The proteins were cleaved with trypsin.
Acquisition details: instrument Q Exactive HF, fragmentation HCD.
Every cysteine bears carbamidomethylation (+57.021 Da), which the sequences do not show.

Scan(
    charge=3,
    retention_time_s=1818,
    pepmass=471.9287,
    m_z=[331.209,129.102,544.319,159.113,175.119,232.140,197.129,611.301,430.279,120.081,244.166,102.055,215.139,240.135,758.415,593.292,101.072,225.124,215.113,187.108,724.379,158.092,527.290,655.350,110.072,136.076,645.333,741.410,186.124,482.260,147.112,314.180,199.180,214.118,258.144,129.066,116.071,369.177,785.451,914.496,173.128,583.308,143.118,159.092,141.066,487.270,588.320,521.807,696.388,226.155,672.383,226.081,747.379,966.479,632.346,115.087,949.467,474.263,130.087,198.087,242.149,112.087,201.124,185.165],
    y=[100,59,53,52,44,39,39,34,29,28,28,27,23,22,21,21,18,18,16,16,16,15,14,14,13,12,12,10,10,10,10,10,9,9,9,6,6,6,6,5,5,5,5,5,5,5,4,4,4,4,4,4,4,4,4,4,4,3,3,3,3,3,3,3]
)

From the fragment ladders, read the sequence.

For precursor m/z 471.9287 and charge 3+: neutral mass 1412.764 Da.

Starting from water plus a proton (19.018), the y series reads from the C-terminus:
y1 175.119: +156.101 = R
y2 232.140: +57.021 = G
y3 331.209: +99.069 = V
y4 430.279: +99.070 = V
y5 544.319: +114.040 = N
y6 672.383: +128.064 = Q
y7 785.451: +113.068 = L/I
y8 914.496: +129.045 = E
From the last y ion up to MH+: 499.28 = a gap, left open

Sequence with mass gaps: <499.28>ELQNVVGR. L stands for leucine or isoleucine, which have the same mass.

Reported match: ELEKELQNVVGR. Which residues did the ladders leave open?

499.28 = ELEK (calculated 499.264)
Peptide mass: 1412.762 Da (calculated).

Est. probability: 0.99
Peak labels: 331.209 is y3 | 544.319 is y5 | 175.119 is y1 | 232.140 is y2 | 611.301 is b5-H2O | 430.279 is y4 | 102.055 is a1 | 215.139 is a2 | 240.135 is EK-H2O internal | 101.072 is Imm-Q | 225.124 is b2-H2O | 215.113 is y2-NH3 | 724.379 is b6-H2O | 158.092 is y1-NH3 | 527.290 is y5-NH3 | 655.350 is y6-NH3 | 186.124 is NV-CO internal | 482.260 is b4-H2O | 314.180 is y3-NH3 | 214.118 is NV internal | 258.144 is EK internal | 785.451 is y7 | 914.496 is y8 | 583.308 is b10-NH3^2 | 521.807 is y9^2 | 672.383 is y6 | 966.479 is b8-H2O | 242.149 is LQ internal | 112.087 is Imm-R-NH3